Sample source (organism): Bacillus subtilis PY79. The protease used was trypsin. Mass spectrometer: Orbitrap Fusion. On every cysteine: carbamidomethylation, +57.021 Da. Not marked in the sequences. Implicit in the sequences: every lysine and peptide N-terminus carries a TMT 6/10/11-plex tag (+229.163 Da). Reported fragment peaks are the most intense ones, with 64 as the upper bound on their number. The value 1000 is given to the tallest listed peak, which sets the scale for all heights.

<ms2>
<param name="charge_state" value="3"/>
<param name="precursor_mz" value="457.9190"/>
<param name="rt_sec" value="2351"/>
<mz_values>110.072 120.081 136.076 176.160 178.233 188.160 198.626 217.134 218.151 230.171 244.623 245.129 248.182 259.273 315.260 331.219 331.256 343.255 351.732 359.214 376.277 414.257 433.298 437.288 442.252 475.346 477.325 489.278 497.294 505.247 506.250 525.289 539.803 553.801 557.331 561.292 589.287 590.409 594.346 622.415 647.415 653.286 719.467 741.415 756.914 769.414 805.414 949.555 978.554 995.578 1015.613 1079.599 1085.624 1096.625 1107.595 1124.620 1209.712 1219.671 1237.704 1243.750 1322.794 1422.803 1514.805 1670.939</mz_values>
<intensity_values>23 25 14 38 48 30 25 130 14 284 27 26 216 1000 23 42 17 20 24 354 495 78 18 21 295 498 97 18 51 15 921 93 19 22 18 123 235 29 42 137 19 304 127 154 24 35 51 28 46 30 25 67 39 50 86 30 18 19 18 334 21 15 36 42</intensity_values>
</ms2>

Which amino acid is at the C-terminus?
K = lysine.

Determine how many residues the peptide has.
Its length is 7 residues.

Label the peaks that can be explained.
506.250  b(2)
475.346  y(2)
376.277  y(1)
359.214  b(1)
653.286  b(3)
442.252  b(2)-CH4SO
230.171  tag ion
589.287  b(3)-CH4SO
622.415  y(3)
217.134  internal PF-CO
719.467  y(4)
331.219  a(1)
245.129  internal PF
120.081  immonium F

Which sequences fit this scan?
EM(+15.99)M(+15.99)PFVK
How sure: 0.99

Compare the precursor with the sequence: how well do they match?
With a calculated m/z of 457.9187, the error comes to +0.6 ppm.